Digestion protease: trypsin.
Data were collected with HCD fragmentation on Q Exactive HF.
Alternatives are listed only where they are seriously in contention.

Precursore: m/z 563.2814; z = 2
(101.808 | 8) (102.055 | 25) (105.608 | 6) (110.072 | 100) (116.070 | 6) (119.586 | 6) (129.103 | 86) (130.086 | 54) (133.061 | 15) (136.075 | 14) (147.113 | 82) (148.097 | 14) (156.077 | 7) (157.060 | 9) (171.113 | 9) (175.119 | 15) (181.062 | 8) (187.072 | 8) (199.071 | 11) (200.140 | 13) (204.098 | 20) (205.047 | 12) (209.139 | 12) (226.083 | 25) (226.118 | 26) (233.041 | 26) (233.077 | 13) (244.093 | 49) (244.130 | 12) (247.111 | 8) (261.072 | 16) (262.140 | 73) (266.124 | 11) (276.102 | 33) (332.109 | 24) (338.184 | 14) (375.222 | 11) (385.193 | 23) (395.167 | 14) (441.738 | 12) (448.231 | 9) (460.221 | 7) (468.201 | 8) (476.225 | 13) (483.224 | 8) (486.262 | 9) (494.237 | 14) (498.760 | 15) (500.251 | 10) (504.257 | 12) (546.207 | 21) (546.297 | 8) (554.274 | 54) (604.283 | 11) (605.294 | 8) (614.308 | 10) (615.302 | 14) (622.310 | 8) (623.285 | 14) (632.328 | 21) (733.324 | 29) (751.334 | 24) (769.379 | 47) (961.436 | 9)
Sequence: ENLHQEIDK (0.99)
PTMs: none
Error: +1.8 ppm
Residues the ladder does not order: none
Fragment matches: a1 at 102.055, immonium H at 110.072, y1-H2O at 129.103, y1-NH3 at 130.086, y1 at 147.113, b2-H2O at 226.083, b2 at 244.093, y2-H2O at 244.130, y2 at 262.140, internal HQ at 266.124, y3 at 375.222, y6^2 at 385.193, internal HQE at 395.167, y7^2 at 441.738, b4-H2O at 476.225, y4-H2O at 486.262, b4 at 494.237, y8^2 at 498.760, y4 at 504.257, p-H2O^2 at 554.274, b5-H2O at 604.283, y5-H2O at 614.308, y5-NH3 at 615.302, y5 at 632.328, b6-H2O at 733.324, b6 at 751.334, y6 at 769.379, b8-H2O at 961.436